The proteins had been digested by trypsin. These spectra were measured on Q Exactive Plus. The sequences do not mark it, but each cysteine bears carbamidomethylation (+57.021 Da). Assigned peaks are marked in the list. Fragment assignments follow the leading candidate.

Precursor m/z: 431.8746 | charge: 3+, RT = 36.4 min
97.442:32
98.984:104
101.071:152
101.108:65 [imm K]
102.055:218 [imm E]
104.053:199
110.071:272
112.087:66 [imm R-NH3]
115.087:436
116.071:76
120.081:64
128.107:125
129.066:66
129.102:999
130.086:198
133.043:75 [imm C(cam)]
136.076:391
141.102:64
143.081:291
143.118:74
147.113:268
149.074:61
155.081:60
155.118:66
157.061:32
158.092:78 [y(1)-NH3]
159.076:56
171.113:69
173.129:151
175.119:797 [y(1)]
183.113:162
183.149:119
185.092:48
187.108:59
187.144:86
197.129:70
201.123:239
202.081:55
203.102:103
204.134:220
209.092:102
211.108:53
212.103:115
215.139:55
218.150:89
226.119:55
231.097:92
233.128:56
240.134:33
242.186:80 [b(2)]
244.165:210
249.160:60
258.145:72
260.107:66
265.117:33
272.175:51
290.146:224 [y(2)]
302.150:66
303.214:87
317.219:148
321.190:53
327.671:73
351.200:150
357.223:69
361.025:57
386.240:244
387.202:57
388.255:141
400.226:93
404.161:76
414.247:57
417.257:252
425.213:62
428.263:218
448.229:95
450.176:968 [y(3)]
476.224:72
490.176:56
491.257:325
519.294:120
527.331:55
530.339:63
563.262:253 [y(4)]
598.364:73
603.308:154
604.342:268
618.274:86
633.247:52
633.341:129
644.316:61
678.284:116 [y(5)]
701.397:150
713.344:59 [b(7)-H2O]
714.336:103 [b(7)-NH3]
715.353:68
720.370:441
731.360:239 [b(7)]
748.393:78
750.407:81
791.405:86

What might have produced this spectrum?
- LKTEGSDLCDR 0.98

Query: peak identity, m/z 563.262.
Peak m/z 563.262 -> y(4): the last 4 residues (LCDR), charge 1+.

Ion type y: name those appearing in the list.
y1, y2, y3, y4 and y5.

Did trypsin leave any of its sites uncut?
The enzyme failed to cut after K2, giving a count of 1.

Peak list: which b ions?
b2 and b7.